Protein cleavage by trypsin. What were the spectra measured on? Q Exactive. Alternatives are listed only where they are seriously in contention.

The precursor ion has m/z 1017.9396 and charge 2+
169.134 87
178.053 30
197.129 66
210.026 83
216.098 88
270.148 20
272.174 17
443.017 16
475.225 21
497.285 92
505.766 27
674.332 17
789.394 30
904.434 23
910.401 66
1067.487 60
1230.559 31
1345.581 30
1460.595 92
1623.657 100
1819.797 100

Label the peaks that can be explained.
y2 +PR 272.174
y4 +PQ 497.285
y6 +YE 789.394
y7 +D 904.434
y8 +Y 1067.487
y9 +Y 1230.559
y10 +D 1345.581
y11 +D 1460.595
y12 +Y 1623.657
y14 +PV 1819.797
y14^2 910.401
b2 +SQ 216.098
int PV-CO 169.134
int PV 197.129
int PVYD 475.225

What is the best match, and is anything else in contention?
  SQPVYDDYYDYEPQPR [confident, 99%]

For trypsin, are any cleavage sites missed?
The peptide contains none.

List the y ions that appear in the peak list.
y2, y4, y6, y7, y8, y9, y10, y11, y12 and y14.

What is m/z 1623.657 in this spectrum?
The peak at m/z 1623.657 is the ion y12, which here means the last 12 residues (YDDYYDYEPQPR), charge 1+.

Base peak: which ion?
Peak m/z 1819.797 -> y14: the last 14 residues (PVYDDYYDYEPQPR), charge 1+.